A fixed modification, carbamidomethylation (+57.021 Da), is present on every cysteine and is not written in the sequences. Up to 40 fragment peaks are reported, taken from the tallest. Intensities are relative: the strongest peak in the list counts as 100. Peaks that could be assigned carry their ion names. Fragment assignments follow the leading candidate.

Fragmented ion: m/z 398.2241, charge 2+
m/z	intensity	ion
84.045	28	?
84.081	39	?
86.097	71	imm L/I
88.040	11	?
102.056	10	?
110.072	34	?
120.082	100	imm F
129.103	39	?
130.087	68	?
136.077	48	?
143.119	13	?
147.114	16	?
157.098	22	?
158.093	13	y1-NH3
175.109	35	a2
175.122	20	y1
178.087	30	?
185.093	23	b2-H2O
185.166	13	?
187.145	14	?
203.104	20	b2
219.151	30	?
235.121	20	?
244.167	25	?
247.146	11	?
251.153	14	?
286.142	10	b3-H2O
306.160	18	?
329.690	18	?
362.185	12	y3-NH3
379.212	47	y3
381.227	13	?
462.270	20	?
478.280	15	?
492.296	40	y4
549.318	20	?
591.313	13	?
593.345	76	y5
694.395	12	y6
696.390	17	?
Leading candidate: TTTLGFR, 99%
Formula: C35H58N10O11 | Calculated monoisotopic mass: 794.4287 Da | Cleavages seen: 5 of 6 | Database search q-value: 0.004 | Taxon: Bombyx mori | Specificity: one end was not made by the enzyme

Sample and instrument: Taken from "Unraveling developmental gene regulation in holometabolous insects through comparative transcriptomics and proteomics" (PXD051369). Sampled organism(s): Bombyx mori. The sample: material: whole animal; time: egg, freshly laid (white); stage: egg. The digest was prepared with trypsin. Setup: Orbitrap Exploris 480, HCD.